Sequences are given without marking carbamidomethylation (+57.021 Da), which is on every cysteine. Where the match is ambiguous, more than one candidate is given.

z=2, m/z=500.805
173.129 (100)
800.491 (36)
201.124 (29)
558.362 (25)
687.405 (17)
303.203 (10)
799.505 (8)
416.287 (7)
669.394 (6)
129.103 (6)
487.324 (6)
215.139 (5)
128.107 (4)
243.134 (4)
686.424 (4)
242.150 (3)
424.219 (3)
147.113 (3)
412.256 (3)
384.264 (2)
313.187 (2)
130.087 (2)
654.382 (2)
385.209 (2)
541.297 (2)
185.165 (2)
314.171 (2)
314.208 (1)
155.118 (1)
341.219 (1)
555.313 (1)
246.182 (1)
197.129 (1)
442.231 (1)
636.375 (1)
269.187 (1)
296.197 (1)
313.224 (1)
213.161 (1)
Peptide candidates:
* TVLQ(+0.98)AALGVK (prob. 0.99)
Elemental formula: C45H81N11O14; Theoretical neutral mass: 999.5964 Da; Intensity explained: 86%; From protein: Alsin (ALS2, Q96Q42); Residues: 42-51; Protein's organism: Homo sapiens; Precursor neutral mass: 999.595 Da; Order taken from the database: T1-V2
Identified fragments:
  129.10 y1-H2O
  130.09 y1-NH3
  147.11 y1
  173.13 a2
  185.17 internal VL-CO
  201.12 b2
  213.16 internal VL
  215.14 internal LQ(+0.98)-CO
  242.15 internal ALG
  243.13 internal LQ(+0.98)
  246.18 y2
  296.20 b3-H2O
  303.20 y3
  313.19 internal AALG
  314.17 internal LQ(+0.98)A
  314.21 b3
  341.22 internal ALGV
  385.21 internal LQ(+0.98)AA
  416.29 y4
  487.32 y5
  558.36 y6
  687.41 y7
  800.49 y8

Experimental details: Organism: Homo sapiens. The protease used was trypsin. The technique used to fragment the peptides was HCD.